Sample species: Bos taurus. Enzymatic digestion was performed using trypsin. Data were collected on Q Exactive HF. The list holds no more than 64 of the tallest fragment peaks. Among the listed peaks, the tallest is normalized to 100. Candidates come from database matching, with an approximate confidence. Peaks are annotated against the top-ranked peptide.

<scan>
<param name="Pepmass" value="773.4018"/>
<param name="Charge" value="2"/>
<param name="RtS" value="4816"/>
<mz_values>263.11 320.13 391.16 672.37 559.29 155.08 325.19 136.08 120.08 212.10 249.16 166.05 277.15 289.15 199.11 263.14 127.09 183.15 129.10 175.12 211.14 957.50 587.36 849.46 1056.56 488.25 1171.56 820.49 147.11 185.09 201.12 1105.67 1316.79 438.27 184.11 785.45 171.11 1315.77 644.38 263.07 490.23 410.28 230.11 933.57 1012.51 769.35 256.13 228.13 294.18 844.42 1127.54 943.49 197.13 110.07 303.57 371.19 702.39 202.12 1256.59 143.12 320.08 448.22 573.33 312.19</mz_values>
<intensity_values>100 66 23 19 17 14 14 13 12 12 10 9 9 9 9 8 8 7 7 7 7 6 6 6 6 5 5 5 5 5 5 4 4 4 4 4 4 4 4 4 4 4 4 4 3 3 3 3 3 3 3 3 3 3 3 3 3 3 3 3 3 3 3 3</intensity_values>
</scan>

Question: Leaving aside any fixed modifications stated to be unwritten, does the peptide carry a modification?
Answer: Yes: oxidation on M15.

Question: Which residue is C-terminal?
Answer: Methionine, M.

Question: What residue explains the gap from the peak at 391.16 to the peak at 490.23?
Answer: Between the peaks lies a gap of 99.07, matching valine (V), for which the residue mass is 99.07.

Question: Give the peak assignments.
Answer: 127.09 = int. GP-CO; 136.08 = imm(Y); 143.12 = int. IG-CO; 155.08 = int. GP; 166.05 = y1; 171.11 = int. IG; 183.15 = a2; 184.11 = int. PN-CO; 199.11 = y2-CH4SO; 211.14 = b2; 212.10 = int. PN; 228.13 = int. NI; 249.16 = int. IY-CO; 256.13 = y3-CH4SO; 263.11 = y2; 277.15 = int. IY; 320.13 = y3; 325.19 = b3; 371.19 = int. GDVV; 391.16 = y4; 410.28 = a4; 438.27 = b4; 488.25 = int. PNIY; 490.23 = y5; 559.29 = int. PNIYA; 644.38 = a6; 672.37 = b6; 785.45 = b7; 957.50 = b9; 1056.56 = b10

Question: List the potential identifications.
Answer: IPNIYAIGDVVAGPM(ox) (98%)